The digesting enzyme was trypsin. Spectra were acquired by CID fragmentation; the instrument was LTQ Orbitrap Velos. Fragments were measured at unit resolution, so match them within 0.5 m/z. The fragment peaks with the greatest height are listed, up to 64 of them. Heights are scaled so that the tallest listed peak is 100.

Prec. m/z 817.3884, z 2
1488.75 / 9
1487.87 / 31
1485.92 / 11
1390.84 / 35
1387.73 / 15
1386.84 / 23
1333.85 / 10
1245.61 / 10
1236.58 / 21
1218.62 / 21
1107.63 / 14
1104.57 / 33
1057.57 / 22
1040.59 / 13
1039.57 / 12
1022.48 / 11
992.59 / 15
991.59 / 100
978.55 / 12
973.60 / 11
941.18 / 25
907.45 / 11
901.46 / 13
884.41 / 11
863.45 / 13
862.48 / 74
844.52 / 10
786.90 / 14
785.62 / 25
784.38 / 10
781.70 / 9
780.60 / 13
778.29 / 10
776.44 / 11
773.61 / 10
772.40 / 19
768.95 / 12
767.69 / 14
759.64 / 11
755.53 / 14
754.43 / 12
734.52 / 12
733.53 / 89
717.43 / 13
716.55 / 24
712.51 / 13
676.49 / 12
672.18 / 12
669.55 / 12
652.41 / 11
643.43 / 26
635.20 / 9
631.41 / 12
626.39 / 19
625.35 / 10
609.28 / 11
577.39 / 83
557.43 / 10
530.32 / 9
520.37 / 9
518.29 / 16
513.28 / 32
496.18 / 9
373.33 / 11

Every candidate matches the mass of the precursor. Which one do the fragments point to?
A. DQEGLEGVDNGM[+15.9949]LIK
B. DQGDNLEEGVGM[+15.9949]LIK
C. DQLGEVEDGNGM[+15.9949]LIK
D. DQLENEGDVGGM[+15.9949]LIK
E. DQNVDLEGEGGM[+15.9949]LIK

Selected: B, DQGDNLEEGVGM[+15.9949]LIK. Number of matched b and y ions: 9 for A, 19 for B, 9 for C, 9 for D and 7 for E.

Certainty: 0.99
Interpreted peaks:
mz,ion
373.33,y3
520.37,y4
577.39,y5
676.49,y6
733.53,y7
862.48,y8
991.59,y9
1104.57,y10
1218.62,y11
1333.85,y12
1390.84,y13
530.32,b5
643.43,b6
772.40,b7
901.46,b8
1057.57,b10
1487.87,b14
716.55,y7-17
844.52,y8-18
973.60,y9-18
513.28,b5-17
625.35,b6-18
626.39,b6-17
754.43,b7-18
884.41,b8-17
1039.57,b10-18
1040.59,b10-17
717.43,y7-17 13C
734.52,y7 13C
863.45,y8 13C
992.59,y9 13C
1488.75,b14 13C